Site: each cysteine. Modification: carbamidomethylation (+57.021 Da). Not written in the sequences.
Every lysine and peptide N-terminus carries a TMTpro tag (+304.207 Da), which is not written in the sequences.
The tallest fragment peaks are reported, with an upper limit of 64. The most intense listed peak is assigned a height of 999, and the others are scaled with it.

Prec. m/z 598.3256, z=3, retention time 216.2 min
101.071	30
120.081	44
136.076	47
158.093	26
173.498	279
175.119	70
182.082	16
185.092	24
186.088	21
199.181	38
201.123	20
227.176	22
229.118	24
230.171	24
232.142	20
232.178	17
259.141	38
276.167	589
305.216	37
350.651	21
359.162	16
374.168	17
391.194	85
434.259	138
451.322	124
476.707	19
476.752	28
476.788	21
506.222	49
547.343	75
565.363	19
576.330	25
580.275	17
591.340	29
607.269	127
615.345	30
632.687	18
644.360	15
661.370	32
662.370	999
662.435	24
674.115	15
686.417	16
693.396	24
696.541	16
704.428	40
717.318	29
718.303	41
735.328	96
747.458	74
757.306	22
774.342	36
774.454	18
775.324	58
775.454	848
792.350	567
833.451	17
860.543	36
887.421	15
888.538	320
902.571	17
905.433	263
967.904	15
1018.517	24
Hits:
- EIDLLLGQTDDTR [99%]
Monoisotopic mass: 1791.9539 Da | Precursor mass error: +0.6 ppm | Matched intensity: 82% | Bonds covered: 12 of 12 | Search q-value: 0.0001 | Source protein: U5 small nuclear ribonucleoprotein 200 kDa helicase (Snrnp200, Q6P4T2) | Protein's organism: Mus musculus
Fragment ions:
101.071	30 = immonium Q
120.081	44 = n/a
136.076	47 = n/a
158.093	26 = y1-NH3
173.498	279 = n/a
175.119	70 = y1
182.082	16 = n/a
185.092	24 = n/a
186.088	21 = int(GQ)
199.181	38 = int(LL-CO)
201.123	20 = int(ID-CO)
227.176	22 = int(LL)
229.118	24 = int(ID)
230.171	24 = n/a
232.142	20 = n/a
232.178	17 = n/a
259.141	38 = y2-NH3
276.167	589 = y2
305.216	37 = tag ion
350.651	21 = n/a
359.162	16 = y6-H2O(2+)
374.168	17 = y3-NH3
391.194	85 = y3
434.259	138 = b1
451.322	124 = n/a
476.707	19 = n/a
476.752	28 = n/a
476.788	21 = n/a
506.222	49 = y4
547.343	75 = b2
565.363	19 = n/a
576.330	25 = n/a
580.275	17 = n/a
591.340	29 = n/a
607.269	127 = y5
615.345	30 = n/a
632.687	18 = n/a
644.360	15 = b3-H2O
661.370	32 = n/a
662.370	999 = b3
662.435	24 = n/a
674.115	15 = n/a
686.417	16 = n/a
693.396	24 = n/a
696.541	16 = n/a
704.428	40 = n/a
717.318	29 = y6-H2O
718.303	41 = y6-NH3
735.328	96 = y6
747.458	74 = a4
757.306	22 = n/a
774.342	36 = y7-H2O
774.454	18 = n/a
775.324	58 = y7-NH3
775.454	848 = b4
792.350	567 = y7
833.451	17 = n/a
860.543	36 = a5
887.421	15 = y8-H2O
888.538	320 = b5
902.571	17 = n/a
905.433	263 = y8
967.904	15 = n/a
1018.517	24 = y9

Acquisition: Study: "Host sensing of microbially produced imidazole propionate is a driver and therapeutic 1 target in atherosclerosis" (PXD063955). Taxonomy: Mus musculus. Proteins were digested with trypsin. Instrument: Orbitrap Fusion; fragmentation: HCD.